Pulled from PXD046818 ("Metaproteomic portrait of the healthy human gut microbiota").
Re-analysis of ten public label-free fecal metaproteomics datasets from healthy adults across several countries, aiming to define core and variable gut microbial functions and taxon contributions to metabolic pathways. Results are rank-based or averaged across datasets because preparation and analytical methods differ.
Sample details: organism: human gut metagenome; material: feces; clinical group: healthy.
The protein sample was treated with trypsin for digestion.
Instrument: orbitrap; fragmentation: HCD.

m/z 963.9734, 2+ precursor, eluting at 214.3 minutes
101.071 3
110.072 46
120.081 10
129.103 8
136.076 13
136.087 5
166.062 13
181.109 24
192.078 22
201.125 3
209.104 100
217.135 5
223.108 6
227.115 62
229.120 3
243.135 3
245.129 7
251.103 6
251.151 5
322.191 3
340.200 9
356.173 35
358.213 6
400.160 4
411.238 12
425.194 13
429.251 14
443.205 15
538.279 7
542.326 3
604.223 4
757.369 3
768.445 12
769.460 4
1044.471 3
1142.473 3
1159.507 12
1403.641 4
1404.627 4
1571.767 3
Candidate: AHFSISNSAEDPFIAIHA
ID confidence: 0.99
Competing matches: n/a
Modified residues: none; Theoretical neutral mass: 1925.9272 Da; Mass error: +2.6 ppm; Share of listed intensity explained: 80%; Observed mass: 1925.932 Da; Termini: one end was not made by the enzyme; Order not shown by the fragments: A1-H2, I5-N7, S8-E10, P12-F13, H17-A18
Fragment annotation:
b2 209.104
y2 227.115
Imm-H 110.072
b3 356.173
a2 181.109
b4 443.205
PFIA internal 429.251
b4-H2O 425.194
b11 1159.507
y4 411.238
y7 768.445
Imm-F 120.081
y3 340.200
PF internal 245.129
b5-H2O 538.279
PFI internal 358.213
PF-CO internal 217.135
IH internal 251.151
b13 1403.641
SI internal 201.125
b11-NH3 1142.473
b7 757.369
b10 1044.471
y15 1571.767
y3-H2O 322.191